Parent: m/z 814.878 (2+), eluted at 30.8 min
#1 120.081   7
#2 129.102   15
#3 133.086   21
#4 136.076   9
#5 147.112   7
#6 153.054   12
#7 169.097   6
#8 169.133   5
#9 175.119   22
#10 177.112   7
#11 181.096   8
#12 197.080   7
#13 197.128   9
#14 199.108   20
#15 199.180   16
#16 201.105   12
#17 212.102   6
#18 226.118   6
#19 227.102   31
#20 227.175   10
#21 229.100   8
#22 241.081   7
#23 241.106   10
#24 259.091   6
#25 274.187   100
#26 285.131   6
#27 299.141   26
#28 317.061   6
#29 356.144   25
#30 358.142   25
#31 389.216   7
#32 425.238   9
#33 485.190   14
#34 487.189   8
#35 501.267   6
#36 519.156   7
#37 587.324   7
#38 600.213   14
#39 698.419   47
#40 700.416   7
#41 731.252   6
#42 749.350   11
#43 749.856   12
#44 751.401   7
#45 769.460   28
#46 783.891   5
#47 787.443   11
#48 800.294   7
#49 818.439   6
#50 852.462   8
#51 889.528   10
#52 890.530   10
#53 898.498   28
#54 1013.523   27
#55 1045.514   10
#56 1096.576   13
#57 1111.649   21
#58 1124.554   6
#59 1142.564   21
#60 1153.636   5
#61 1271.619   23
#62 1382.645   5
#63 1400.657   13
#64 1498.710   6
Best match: MPEEEDEAPVLDVR - 0.99
Molecular formula: C68H109N17O27S
Theoretical neutral mass: 1627.7400 Da
Share of listed intensity explained: 63%
Cleavages seen: 11 of 13
From protein: REST corepressor 1 (RCOR1, Q9UKL0)
Location: 467-480
Organism: Homo sapiens
Measured neutral mass: 1627.741 Da
Order not shown by the fragments: P9-L11
Ion assignments: {"169.097": "internal-AP", "169.133": "internal-PV-CO", "175.119": "y1", "197.128": "internal-PV", "199.108": "internal-PE-CO", "201.105": "a2", "227.102": "internal-PE", "229.100": "b2", "241.081": "internal-EE-H2O", "259.091": "internal-EE", "274.187": "y2", "356.144": "internal-PEE", "358.142": "b3", "389.216": "y3", "425.238": "internal-PVLD", "485.190": "internal-PEEE", "487.189": "b4", "600.213": "internal-PEEED", "698.419": "y6", "731.252": "b6", "749.350": "y13++", "749.856": "y13++ iso1", "769.460": "y7", "898.498": "y8", "1013.523": "y9", "1124.554": "y10-H2O", "1142.564": "y10", "1271.619": "y11", "1382.645": "y12-H2O", "1400.657": "y12"}

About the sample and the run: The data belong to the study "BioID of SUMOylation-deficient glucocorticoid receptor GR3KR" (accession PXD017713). The sample under study is from Homo sapiens. Conditions of this sample: strain: Flp-In 293 T-REx; material: cells; genotype: BirA*-GR3KR SUMOylation-deficient glucocorticoid receptor (K277,293,703R), tetracycline-inducible; treatment: dexamethasone; time: 6 h; extract: Strep-Tactin biotin pull-down. The proteins had been digested by trypsin. Mass spectrometer: LTQ Orbitrap Elite. Fragmentation method: HCD.